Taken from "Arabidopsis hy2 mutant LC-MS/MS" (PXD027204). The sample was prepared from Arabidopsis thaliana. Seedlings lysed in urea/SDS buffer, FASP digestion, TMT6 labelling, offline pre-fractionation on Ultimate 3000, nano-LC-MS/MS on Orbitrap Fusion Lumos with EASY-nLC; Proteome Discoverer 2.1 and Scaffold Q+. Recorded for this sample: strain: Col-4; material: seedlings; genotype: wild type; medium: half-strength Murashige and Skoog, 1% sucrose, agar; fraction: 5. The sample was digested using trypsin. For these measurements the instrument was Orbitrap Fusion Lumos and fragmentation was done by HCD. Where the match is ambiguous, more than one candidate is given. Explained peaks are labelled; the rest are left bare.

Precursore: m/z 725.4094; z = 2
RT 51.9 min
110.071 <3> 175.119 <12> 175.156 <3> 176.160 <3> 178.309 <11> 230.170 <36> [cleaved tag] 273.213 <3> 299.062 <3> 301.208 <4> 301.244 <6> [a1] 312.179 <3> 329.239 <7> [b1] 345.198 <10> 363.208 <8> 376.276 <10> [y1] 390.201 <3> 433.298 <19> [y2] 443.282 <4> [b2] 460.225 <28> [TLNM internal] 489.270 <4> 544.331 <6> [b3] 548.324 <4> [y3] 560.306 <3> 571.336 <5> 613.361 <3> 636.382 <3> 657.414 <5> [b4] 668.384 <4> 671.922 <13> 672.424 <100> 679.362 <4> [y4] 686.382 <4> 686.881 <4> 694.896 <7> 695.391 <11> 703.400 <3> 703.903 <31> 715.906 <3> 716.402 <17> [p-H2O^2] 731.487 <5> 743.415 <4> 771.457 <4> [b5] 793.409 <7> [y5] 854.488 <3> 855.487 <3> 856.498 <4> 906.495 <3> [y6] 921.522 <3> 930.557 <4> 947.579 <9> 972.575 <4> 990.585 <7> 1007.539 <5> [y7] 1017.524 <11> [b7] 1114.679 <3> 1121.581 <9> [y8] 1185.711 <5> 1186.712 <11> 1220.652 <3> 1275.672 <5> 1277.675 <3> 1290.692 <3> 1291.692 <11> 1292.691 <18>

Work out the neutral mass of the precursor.
The neutral mass is 1448.804 Da, from (m/z − 1.00728) × 2.

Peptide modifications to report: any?
Yes. Modification(s): a TMT 6/10/11-plex tag on the N-terminus and a TMT 6/10/11-plex tag on K9.

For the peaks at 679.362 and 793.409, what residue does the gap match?
The spacing comes out at 114.047. That corresponds to asparagine (N), residue mass 114.043.

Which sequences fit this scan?
[+229.1629]-VNTLNMDGK[+229.1629] - high

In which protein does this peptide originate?
(thale cress) hypothetical protein (AT9943_LOCUS17971, A0A7G2FB81), residues 801 to 809 (shared; other genes: 2).

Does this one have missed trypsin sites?
None present.

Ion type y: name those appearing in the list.
y1, y2, y3, y4, y5, y6, y7 and y8.